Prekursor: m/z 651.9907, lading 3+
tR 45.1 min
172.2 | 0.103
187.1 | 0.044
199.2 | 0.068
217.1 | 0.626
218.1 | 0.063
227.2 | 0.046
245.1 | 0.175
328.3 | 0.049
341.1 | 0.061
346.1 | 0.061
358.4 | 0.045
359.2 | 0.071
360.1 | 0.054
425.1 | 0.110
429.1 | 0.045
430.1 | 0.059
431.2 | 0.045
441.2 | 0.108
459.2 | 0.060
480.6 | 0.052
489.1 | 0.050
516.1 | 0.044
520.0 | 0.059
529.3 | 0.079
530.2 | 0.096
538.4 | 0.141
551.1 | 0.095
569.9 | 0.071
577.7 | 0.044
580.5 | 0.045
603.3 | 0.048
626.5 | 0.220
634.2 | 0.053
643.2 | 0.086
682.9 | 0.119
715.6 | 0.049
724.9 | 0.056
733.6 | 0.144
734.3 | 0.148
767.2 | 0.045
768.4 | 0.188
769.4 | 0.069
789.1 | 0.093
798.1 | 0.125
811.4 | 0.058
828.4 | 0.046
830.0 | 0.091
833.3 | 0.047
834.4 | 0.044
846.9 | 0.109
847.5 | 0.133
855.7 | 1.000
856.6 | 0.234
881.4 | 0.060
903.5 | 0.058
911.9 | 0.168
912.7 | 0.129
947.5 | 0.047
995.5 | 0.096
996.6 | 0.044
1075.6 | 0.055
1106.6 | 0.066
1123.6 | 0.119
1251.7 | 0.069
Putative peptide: MIDETIKQNLDDIYSR, probability 0.99
Matched intensity: 55%
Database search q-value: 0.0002
From protein: Pyridoxal phosphate homeostasis protein (Ccel_0596, B8I753)
Location: 1-16
Taxon: Ruminiclostridium cellulolyticum
Order not fixed by the main ion series: I13-R16
Fragment annotation: a2 (217.1) | b2-18 (227.2) | b2 (245.1) | y7^2 (441.2) | b4 (489.1) | y4 (538.4) | y10^2 (626.5) | y11^2 (682.9) | y12^2 (733.6) | y6 (768.4) | y6+i (769.4) | y13-18^2 (789.1) | y13^2 (798.1) | y14^2 (855.7) | y7 (881.4) | y15^2 (911.9) | y8 (995.5) | y8+i (996.6) | y9-17 (1106.6) | y9 (1123.6) | y10 (1251.7)

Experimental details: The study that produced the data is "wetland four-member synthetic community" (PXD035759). Recorded for this sample: organism: Ruminiclostridium cellulolyticum + Desulfovibrio vulgaris + Methanospirillum hungatei + Methanosaeta concilii; strain: H10 + Hildenborough + JF-1 + GP6; material: cells (quad-culture cell pellet); medium: modified VM medium with 10 g/L cellulose. Cleaved with trypsin. How were the spectra acquired? On LTQ Orbitrap Elite, using HCD. Low-resolution MS/MS; allow 0.5 m/z on fragment masses.